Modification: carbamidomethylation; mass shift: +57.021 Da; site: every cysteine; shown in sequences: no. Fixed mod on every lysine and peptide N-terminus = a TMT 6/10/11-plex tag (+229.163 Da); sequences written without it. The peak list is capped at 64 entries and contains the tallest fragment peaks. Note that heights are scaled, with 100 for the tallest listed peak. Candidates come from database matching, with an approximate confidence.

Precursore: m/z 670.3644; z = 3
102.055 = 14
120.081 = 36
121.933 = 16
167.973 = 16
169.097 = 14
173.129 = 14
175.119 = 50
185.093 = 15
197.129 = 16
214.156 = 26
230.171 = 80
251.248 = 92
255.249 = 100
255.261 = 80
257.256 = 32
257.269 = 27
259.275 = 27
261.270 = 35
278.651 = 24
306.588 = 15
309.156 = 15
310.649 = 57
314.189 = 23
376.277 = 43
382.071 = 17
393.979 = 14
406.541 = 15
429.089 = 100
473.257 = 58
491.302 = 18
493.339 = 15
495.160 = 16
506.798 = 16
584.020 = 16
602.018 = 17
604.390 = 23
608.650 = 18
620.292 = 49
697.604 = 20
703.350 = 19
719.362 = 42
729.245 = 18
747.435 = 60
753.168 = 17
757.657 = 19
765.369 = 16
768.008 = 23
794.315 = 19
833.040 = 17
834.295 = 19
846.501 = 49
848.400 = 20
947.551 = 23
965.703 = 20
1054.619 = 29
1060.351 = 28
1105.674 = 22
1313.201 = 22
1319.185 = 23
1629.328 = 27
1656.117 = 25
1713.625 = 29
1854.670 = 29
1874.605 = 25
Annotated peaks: y(1) +R (175.119), y(7) (747.435), y(8) +V (846.501), y(9) +T (947.551), b(3) +GGE (473.257), b(4) +M(+15.99) (620.292), b(5) +V (719.362), b(6) +E (848.400), imm E (102.055), tag ion (230.171)
Best hit: GGEM(+15.99)VETLTVGSTTLIR (confidence 99%)
Chemical formula: C82[13C]4H150N21[15N]O30S
Error: +0.0 ppm
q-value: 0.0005
From protein: Fatty acid-binding protein, liver-type (A0A3Q2GN34)
Position in protein: 105-121
Measured neutral mass: 2008.071 Da
Residues the ladder does not order: G1-E3, T7-L8, G11-I16

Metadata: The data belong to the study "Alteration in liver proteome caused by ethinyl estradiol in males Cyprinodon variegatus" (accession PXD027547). This one is from Cyprinodon variegatus. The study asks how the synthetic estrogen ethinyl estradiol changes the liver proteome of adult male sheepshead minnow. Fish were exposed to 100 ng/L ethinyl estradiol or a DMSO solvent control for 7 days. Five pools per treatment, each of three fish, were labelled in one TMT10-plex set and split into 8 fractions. Liver proteins extracted in urea/thiourea/CHAPS by sonication, acetone precipitated, trypsin digested, TMT10-plex labelled, pooled, high-pH reversed-phase fractionated into 8 fractions; nanoLC (EASY-nLC) ESI-MS/MS on LTQ Orbitrap Elite. Recorded for this sample: run type: fraction series; material: liver; sex: male; TMT mix: 5 ethinyl estradiol 100 ng/L pools and 5 solvent control (DMSO) pools; time: 7 days exposure. Digest: trypsin. Data were collected on LTQ Orbitrap Elite.